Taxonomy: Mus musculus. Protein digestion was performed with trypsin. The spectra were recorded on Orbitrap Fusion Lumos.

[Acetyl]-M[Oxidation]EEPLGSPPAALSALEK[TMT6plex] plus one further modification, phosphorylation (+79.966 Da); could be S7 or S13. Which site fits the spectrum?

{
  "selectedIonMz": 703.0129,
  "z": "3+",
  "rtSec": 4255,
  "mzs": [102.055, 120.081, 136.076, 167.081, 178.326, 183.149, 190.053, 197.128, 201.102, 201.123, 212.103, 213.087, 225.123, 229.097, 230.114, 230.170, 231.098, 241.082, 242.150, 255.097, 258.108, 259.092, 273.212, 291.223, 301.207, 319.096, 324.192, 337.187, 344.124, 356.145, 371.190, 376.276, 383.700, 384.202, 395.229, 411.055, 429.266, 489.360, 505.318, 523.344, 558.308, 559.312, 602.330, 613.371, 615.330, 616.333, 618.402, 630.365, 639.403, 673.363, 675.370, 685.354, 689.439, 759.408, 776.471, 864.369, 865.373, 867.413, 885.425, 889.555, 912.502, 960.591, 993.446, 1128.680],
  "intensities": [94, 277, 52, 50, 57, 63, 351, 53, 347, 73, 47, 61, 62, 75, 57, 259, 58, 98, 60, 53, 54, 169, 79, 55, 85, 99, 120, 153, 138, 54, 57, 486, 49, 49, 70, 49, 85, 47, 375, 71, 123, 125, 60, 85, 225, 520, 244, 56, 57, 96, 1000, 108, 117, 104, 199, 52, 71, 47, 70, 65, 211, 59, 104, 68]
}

Localized to S7: [Acetyl]-M[Oxidation]EEPLGS[Phospho]PPAALSALEK[TMT6plex]. y10++ at 613.371, y5+ at 776.471 and y9+ at 1128.680: consistent with S7, not with S13.

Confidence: high, 99%
Marked peaks:
376.276: y1+
505.318: y2+
618.402: y3+
689.439: y4+
776.471: y5+
889.555: y6+
960.591: y7+
1128.680: y9+
613.371: y10++
190.053: b1+
319.096: b2+
255.097: b2-CH4SO+
337.187: PPAA internal
356.145: EEP internal
102.055: imm E
230.170: intact tag